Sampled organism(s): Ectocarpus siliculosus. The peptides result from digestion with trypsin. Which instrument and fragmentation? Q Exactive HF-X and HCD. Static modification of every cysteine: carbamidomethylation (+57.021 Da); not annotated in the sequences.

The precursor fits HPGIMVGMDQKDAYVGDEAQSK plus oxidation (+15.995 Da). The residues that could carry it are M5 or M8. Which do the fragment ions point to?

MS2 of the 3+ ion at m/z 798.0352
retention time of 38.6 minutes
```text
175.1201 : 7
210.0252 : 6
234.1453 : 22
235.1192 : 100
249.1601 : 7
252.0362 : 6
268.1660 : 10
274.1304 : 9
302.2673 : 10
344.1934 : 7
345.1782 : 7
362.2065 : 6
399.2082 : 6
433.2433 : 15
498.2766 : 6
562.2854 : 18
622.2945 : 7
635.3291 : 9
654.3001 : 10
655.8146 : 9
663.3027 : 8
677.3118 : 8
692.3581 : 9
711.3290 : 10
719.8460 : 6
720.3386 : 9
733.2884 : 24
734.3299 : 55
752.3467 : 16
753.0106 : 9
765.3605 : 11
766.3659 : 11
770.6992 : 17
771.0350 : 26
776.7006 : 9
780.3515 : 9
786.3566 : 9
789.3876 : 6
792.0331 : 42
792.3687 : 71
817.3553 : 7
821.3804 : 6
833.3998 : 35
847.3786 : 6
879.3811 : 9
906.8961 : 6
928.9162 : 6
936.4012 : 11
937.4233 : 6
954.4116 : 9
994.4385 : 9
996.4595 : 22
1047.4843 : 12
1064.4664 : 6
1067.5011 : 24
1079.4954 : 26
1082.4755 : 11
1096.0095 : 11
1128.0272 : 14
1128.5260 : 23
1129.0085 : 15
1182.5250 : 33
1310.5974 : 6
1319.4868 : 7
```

Fits M8, not M5: b6 at 635.3291, b7 at 692.3581 and y16²⁺ at 879.3811. HPGIMVGM[+15.9949]DQKDAYVGDEAQSK, with M8 as the site.

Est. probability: 99%
Explained peaks: 234.1453 = y2, 235.1192 = b2, 268.1660 = int(PGI), 274.1304 = b3-H2O, 344.1934 = y3-H2O, 345.1782 = y3-NH3, 362.2065 = y3, 399.2082 = int(PGIM), 433.2433 = y4, 498.2766 = int(PGIMV), 562.2854 = y5, 635.3291 = b6, 654.3001 = b12-H2O²⁺, 655.8146 = y12²⁺, 663.3027 = b12²⁺, 677.3118 = y6, 692.3581 = b7, 711.3290 = y13-NH3²⁺, 719.8460 = y13²⁺, 734.3299 = y7, 752.3467 = y21³⁺, 776.7006 = precursor-CH4SO³⁺, 780.3515 = b14²⁺, 792.0331 = precursor-H2O³⁺, 792.3687 = precursor-NH3³⁺, 821.3804 = b8-H2O, 833.3998 = y8, 879.3811 = y16²⁺, 906.8961 = b17-H2O²⁺, 928.9162 = y17²⁺, 936.4012 = b9-H2O, 954.4116 = b9, 994.4385 = y18²⁺, 996.4595 = y9, 1064.4664 = b10-H2O, 1067.5011 = y10, 1079.4954 = y20²⁺, 1082.4755 = b10, 1128.0272 = y21²⁺, 1128.5260 = y21²⁺ iso1, 1182.5250 = y11